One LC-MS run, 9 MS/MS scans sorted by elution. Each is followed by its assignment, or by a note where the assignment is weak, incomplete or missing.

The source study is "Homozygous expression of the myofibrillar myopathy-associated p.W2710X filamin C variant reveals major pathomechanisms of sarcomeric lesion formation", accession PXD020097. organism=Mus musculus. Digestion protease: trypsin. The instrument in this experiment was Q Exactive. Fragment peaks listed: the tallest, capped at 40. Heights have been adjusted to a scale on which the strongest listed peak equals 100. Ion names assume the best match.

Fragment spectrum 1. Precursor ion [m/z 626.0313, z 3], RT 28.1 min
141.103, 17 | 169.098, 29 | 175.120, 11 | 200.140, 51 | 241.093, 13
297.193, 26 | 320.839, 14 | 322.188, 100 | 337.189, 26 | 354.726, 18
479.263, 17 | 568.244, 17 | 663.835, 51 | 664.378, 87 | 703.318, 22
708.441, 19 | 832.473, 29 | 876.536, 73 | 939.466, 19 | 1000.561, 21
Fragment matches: no assignments
Proposed peptides: no peptide assigned

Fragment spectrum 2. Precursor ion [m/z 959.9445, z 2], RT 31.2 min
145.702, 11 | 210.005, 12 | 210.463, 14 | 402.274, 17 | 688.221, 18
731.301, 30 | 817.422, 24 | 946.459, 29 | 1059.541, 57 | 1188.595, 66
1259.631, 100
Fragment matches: y11+ (1259.631); y10+ (1188.595); y9+ (1059.541); b6+ (731.301); y8+ (946.459); y7+ (817.422)
Proposed peptides:
- YEETHAELEASQK[Formyl]EAR: 40%
- anything else: 60%

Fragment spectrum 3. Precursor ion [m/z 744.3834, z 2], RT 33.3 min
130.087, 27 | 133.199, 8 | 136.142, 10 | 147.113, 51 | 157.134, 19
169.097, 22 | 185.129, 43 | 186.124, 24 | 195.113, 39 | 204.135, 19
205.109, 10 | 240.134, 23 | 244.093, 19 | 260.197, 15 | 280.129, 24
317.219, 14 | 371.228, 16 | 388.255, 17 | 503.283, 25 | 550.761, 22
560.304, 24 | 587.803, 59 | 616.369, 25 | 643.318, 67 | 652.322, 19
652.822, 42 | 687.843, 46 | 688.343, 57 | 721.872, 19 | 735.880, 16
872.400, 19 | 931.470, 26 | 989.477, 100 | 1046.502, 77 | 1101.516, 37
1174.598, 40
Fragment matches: y8+ (1046.502); y10-H2O++ (643.318); y9++ (587.803); y11++ M+1 (688.343); y1+ (147.113); y11++ (687.843); b2+ (185.129); y9+ (1174.598); y1-NH3+ (130.087); y7+ (931.470); y5+ (616.369); y4+ (503.283); b9++ (550.761); y10++ (652.322); internal-DQ (244.093); a2+ (157.134); b7+ (872.400); y3+ (388.255); y3-NH3+ (371.228); y2+ (260.197)
Proposed peptides:
- IAEKDE[Carbamidomethyl]EIDQLK: 35%
- IAEKDEE[Carbamidomethyl]IDQLK: 35%
- anything else: 30%
Localization is not certain.

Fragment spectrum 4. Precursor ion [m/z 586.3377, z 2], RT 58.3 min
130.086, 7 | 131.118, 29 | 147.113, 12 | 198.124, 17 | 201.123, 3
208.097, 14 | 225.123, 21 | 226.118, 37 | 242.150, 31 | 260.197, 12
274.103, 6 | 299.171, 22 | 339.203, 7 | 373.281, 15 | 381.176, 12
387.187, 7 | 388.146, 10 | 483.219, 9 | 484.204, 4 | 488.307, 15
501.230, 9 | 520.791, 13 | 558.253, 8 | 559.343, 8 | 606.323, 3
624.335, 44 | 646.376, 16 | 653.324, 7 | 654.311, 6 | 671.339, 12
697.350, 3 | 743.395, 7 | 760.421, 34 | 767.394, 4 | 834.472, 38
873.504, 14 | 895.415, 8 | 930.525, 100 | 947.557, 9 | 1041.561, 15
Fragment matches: y9+ (930.525); y7+ (760.421); b2+ (242.150); b3+ (299.171); b2-NH3+ (225.123); y6+ (646.376); y10-NH3+ (1041.561); y3+ (373.281); y4+ (488.307); y8+ (873.504); y10-H2O++ (520.791); y2+ (260.197); y1+ (147.113); internal-NSAD (388.146); y5+ (559.343); y1-NH3+ (130.086); internal-SADL (387.187); y7-NH3+ (743.395); internal-SAD (274.103)
Proposed peptides:
- LQGLNSADLLK: 99%
Precursor mass error: +0.0 ppm
Share of listed intensity explained: 56%
Cleavage: one end was not made by the enzyme

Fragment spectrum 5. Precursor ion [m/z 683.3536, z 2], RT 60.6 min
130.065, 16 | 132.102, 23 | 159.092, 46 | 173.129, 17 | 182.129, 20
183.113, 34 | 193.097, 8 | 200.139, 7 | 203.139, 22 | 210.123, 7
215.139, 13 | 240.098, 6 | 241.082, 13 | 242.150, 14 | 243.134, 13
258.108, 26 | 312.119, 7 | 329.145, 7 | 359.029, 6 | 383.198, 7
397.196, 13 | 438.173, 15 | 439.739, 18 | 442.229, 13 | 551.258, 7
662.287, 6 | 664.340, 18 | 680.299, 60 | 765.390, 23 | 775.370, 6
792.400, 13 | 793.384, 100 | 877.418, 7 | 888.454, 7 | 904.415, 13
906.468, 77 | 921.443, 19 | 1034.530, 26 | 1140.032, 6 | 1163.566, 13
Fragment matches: b7+ (793.384); b8+ (906.468); b6+ (680.299); internal-QE (258.108); b9+ (1034.530); a7+ (765.390); y1+ (132.102); y2+ (203.139); internal-GDHQ (438.173); internal-QL (242.150); b10+ (1163.566); b2+ (243.134); a2+ (215.139); y4-H2O+ (442.229); b7++ (397.196); internal-QEA (329.145); b8-H2O+ (888.454); b7-H2O+ (775.370); internal-QE-H2O (240.098); b6-H2O+ (662.287)
Proposed peptides:
- LEGDHQLIQEAL: 99%
Precursor mass error: -0.7 ppm
Share of listed intensity explained: 63%
Cleavage: one end was not made by the enzyme

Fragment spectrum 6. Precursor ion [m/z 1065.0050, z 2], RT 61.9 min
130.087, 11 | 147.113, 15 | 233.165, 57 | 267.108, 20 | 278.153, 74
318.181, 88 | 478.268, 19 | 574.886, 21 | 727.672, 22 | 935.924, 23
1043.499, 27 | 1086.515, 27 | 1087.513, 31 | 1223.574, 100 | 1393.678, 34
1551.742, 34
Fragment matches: y10+ (1223.574); b3+ (318.181); y2+ (278.153); a2+ (233.165); y12+ (1393.678); y14+ (1551.742); y9+ M+1 (1087.513); y9+ (1086.515); b10+ (1043.499); internal-HE (267.108); y4+ (478.268); y1+ (147.113); y1-NH3+ (130.087)
Proposed peptides:
- FIGMESAGIHETTYNSIMK: 90%
Precursor mass error: -0.7 ppm
Share of listed intensity explained: 89%
Cleavage: one end was not made by the enzyme

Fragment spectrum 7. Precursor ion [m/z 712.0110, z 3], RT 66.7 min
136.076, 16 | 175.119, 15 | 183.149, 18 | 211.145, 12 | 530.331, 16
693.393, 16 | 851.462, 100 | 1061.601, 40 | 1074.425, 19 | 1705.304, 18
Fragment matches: y7+ (851.462); y9+ (1061.601); internal-PI-CO (183.149); y5+ (693.393); y4+ (530.331); immonium Y (136.076); y1+ (175.119); internal-PI (211.145)
Proposed peptides:
- WDRPDSDGGSPITGYLIER: 90%
Precursor mass error: -0.7 ppm
Share of listed intensity explained: 86%
Cleavage: one end was not made by the enzyme

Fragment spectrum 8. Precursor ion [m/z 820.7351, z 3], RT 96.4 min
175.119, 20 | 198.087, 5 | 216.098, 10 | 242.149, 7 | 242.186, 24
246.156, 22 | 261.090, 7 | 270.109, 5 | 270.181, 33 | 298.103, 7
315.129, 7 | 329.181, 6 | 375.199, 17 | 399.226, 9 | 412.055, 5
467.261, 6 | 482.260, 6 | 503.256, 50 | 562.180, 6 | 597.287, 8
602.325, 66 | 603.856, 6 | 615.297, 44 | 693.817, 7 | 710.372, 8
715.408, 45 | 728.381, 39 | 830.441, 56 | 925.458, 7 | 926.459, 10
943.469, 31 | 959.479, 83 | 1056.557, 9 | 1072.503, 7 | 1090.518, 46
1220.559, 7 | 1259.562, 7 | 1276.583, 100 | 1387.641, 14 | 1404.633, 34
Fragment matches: y11+ (1276.583); y8+ (959.479); y5+ (602.325); y7+ (830.441); y4+ (503.256); y9+ (1090.518); y6+ (715.408); b5+ (615.297); b6+ (728.381); y12+ (1404.633); b2+ (270.181); b8+ (943.469); a2+ (242.186); y2+ (246.156); y1+ (175.119); y3+ (375.199); internal-SQ (216.098); b9+ (1056.557); b3+ (399.226); b5-H2O+ (597.287); b6-H2O+ (710.372); b8-H2O+ (925.458); y11-NH3+ (1259.562); y9-H2O+ (1072.503); internal-EM (261.090); internal-QI (242.149); internal-QGE (315.129); y12-H2O++ (693.817); b4-H2O+ (482.260); internal-ISQ (329.181); internal-SQ-H2O (198.087)
Proposed peptides:
- K[Formyl]LETDISQIQGEMEDIVQEAR: 50%
- [Formyl]-KLETDISQIQGEMEDIVQEAR: 40%
Localization is not certain.

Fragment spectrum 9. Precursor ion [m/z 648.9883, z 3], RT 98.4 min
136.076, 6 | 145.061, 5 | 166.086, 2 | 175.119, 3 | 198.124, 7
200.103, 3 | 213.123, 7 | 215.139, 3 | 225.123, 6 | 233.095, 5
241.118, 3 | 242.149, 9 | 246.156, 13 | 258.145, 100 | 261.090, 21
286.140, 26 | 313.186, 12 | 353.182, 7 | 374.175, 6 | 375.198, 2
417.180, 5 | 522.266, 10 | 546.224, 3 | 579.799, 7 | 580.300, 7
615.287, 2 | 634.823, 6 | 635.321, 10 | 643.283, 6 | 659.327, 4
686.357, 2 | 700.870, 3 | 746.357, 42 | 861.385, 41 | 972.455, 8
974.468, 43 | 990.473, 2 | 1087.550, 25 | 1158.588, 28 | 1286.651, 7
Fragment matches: a2+ (258.145); y8+ (974.468); y6+ (746.357); y7+ (861.385); y10+ (1158.588); b2+ (286.140); y9+ (1087.550); internal-ME (261.090); y2+ (246.156); internal-LQA (313.186); y4+ (522.266); y11-NH3++ (635.321); internal-LQ (242.149); y10++ M+1 (580.300); y10++ (579.799); internal-LME (374.175); y11-H2O++ (634.823); a1+ (145.061); internal-ME-CO (233.095); b3+ (417.180); y5+ (659.327); internal-QA (200.103); b4+ (546.224); y1+ (175.119); y3+ (375.198)
Proposed peptides:
- [Carbamidomethyl]-DLMELQALIDSHFEAR: 65%
- D[Carbamidomethyl]LMELQALIDSHFEAR: 5%
- anything else: 30%
Localization is not certain.